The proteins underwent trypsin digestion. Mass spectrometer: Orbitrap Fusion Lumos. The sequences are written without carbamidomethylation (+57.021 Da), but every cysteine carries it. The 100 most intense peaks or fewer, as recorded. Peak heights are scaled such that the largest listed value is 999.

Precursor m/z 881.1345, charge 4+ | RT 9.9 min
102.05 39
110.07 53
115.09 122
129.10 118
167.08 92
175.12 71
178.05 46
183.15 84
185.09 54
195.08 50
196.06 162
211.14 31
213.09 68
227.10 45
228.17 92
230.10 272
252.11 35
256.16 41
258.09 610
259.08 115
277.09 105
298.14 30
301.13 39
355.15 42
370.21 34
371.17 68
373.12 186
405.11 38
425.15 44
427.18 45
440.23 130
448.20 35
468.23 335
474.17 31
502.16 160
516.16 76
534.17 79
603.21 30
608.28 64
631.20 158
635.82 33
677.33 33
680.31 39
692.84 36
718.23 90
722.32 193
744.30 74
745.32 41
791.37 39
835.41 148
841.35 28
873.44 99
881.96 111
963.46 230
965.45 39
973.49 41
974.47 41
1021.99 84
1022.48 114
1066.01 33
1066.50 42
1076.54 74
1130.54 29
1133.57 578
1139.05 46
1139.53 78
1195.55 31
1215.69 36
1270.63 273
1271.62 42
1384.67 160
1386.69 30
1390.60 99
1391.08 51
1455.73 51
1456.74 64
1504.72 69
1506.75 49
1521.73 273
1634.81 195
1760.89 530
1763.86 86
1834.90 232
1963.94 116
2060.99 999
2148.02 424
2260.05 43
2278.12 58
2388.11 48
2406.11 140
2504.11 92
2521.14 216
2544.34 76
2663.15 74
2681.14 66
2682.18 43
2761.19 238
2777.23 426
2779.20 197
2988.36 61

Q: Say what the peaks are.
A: 175.12 y1, 608.28 y5, 722.32 y6, 835.41 y7, 963.46 y8, 1076.54 y9, 1133.57 y10, 1270.63 y11, 635.82 y11++, 1384.67 y12, 692.84 y12++, 1521.73 y13, 1634.81 y14, 1763.86 y15, 1834.90 y16, 1963.94 y17, 2060.99 y18, 2148.02 y19, 1139.05 y20++, 2406.11 y21, 2521.14 y22, 2681.14 y23, 2988.36 y26, 277.09 b2, 534.17 b4, 744.30 b6, 841.35 b7, 1504.72 y13-NH3, 873.44 y15-H2O++, 1021.99 y18-H2O++, 1066.01 y19-NH3++, 2260.05 y20-NH3, 2388.11 y21-H2O, 2504.11 y22-NH3, 2663.15 y23-H2O, 2761.19 y24-NH3, 213.09 b2-CH4SO, 259.08 b2-H2O, 516.16 b4-H2O, 680.31 b6-CH4SO, 102.05 a1, 167.08 int(SP-H2O), 183.15 int(PL-CO), 185.09 int(SP), 211.14 int(PL), 227.10 int(PE), 230.10 int(PC-CO), 252.11 int(HN), 258.09 int(PC), 298.14 int(PEA), 355.15 int(PCP), 371.17 int(CPL), 373.12 int(PCD), 405.11 int(CDE), 427.18 int(PEAE), 468.23 int(PCPL), 502.16 int(PCDE), 631.20 int(PCDEE), 677.33 int(PEAELH), 718.23 int(PCDEES), 110.07 imm H, 1066.50 y19-NH3++ M+1

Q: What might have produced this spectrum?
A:
  EM[+15.9949]PCPLPCDEESPEAELHNHGIQINSCSVR (99%)

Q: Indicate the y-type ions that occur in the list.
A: y1, y5, y6, y7, y8, y9, y10, y11, y12, y13, y14, y15, y16, y17, y18, y19, y20, y21, y22, y23 and y26.